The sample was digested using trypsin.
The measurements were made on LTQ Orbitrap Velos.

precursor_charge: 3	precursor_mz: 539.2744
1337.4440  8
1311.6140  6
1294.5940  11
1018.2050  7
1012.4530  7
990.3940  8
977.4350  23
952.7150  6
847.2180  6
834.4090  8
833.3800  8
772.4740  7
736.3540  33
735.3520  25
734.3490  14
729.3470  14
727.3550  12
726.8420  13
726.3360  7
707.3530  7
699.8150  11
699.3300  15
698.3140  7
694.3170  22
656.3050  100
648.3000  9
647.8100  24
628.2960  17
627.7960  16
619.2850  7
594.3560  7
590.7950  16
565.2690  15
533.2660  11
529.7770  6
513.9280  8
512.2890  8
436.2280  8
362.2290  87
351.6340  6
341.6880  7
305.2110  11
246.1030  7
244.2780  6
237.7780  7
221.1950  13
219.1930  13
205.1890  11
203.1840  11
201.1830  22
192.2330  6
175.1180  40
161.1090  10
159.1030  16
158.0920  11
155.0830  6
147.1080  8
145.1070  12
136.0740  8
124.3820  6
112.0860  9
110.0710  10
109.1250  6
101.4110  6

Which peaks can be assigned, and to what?
175.1180: y1+
436.2280: y3+
565.2690: y4+
694.3170: y5+
627.7960: y10++
362.2290: b1+
590.7950: b8++
647.8100: b9++
158.0920: y1-NH3+
833.3800: y6-NH3+
977.4350: y8-NH3+
619.2850: y10-NH3++
594.3560: a3+
533.2660: parent-H2O+++
112.0860: immonium R-NH3
136.0740: immonium Y
305.2110: intact tag
628.2960: y10++ 13C

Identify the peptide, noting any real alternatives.
(itraq8)-GPYGSREENFR (99%)